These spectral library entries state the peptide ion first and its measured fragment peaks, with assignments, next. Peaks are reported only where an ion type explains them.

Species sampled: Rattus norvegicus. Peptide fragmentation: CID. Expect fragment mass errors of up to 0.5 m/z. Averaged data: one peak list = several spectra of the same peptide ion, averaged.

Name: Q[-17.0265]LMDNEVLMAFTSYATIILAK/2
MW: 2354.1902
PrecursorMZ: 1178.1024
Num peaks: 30
444.5 738 y(4)
658.5 334 y(6)
714.3 287 b(6)
729.6 247 y(7)
813.2 479 b(7)
892.6 523 y(8)
893.6 267 y(8) iso1
926.3 759 b(8)
927.4 364 b(8) iso1
961.5 158 y(9)-H2O
979.6 697 y(9)
980.5 316 y(9) iso1
1057.2 720 b(9) or y(19)-H2O^2+
1062.5 160 y(10)-H2O
1080.6 673 y(10)
1128.3 999 b(10)
1129.4 447 b(10) iso1
1209.6 203 y(11)-H2O
1227.8 794 y(11)
1275.4 394 b(11)
1280.8 185 y(12)-H2O
1298.7 705 y(12)
1376.4 538 b(12)
1377.5 348 b(12) iso1
1429.8 445 y(13)
1445.6 431 b(13)-H2O
1446.5 290 b(13)-H2O iso1
1524.8 190 y(14)-H2O
1542.7 346 y(14)
1911.9 292 b(17)
Chance of being right: 0.99

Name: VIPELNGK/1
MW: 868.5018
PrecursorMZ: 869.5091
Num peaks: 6
431.2 70 y(4)
639.4 146 y(6)-H2O
657.3 999 y(6)
666.3 23 b(6)
851.4 90 parent-H2O
852.5 107 parent-NH3
Chance of being right: 0.99

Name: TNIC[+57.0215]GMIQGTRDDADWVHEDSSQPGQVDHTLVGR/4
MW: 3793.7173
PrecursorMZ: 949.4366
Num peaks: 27
590.1 460 y(11)^2+
621.6 325 y(17)^3+
682.4 326 y(6)
716.7 629 y(19)^3+
778.7 313 y(21)^3+
797.4 252 y(7)
798.6 279 y(15)^2+
816.9 125 y(22)^3+
863.2 254 y(16)^2+
896.2 598 y(8)
918.5 119 b(8)
931.6 660 y(17)^2+
981.3 111 y(18)^2+
1035.8 163 b(18)^2+
1040.4 145 y(28)^3+
1074.3 151 y(19)^2+
1100.7 150 b(19)^2+
1156.6 999 y(31)^3+
1178.6 378 y(11)
1179.6 269 y(11) iso1
1194.3 670 y(32)^3+
1201.7 118 b(21)^2+
1236.0 136 b(22)-H2O^2+
1309.3 470 b(23)^2+
1462.6 144 b(13)
1648.7 197 b(15)
1649.7 165 b(15) iso1
Chance of being right: 0.99

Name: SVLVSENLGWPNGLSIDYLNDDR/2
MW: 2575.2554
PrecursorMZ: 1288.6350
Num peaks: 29
795.4 105 y(6)
824.4 51 b(8)-H2O
842.4 44 b(8)
881.4 64 b(9)-H2O
910.4 154 y(7)
911.4 43 y(7) iso1
1023.4 50 y(8)
1024.6 36 y(8) iso1
1067.4 181 b(10)-H2O
1085.4 218 b(10)
1086.5 81 b(10) iso1
1110.5 238 y(9)
1111.5 85 y(9) iso1
1449.6 48 b(14)-NH3
1466.6 72 b(14)
1467.7 37 b(14) iso1
1473.7 38 y(13)-H2O
1474.7 90 y(13)-NH3
1475.7 50 y(13)-NH3 iso1
1491.6 999 y(13)
1492.6 641 y(13) iso1
1666.7 42 b(16)
1677.7 97 y(14)
1678.7 66 y(14) iso1
1734.7 193 y(15)
1735.7 142 y(15) iso1
1781.7 35 b(17)
1847.9 35 y(16)
1962.0 32 y(17)
Chance of being right: 0.99

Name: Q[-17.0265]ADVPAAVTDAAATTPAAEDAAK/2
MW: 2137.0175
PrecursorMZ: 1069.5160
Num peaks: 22
404.3 90 y(4)
565.3 149 b(6)
636.1 111 b(7)
735.1 234 b(8)
772.4 424 y(8)
836.4 150 b(9)
862.5 999 y(19)-H2O^2+
871.3 227 y(19)^2+
873.5 213 y(9)
956.5 72 y(10)-H2O
1022.5 117 b(11)
1023.5 40 b(11) iso1
1045.5 187 y(11)
1046.6 96 y(11) iso1
1093.5 213 b(12)
1098.4 246 y(12)-H2O
1169.5 115 y(13)-H2O
1403.6 183 y(15)
1484.7 162 y(16)-H2O
1831.8 88 b(20)-H2O
1902.8 40 b(21)-H2O
1974.0 93 b(22)-H2O
Chance of being right: 0.99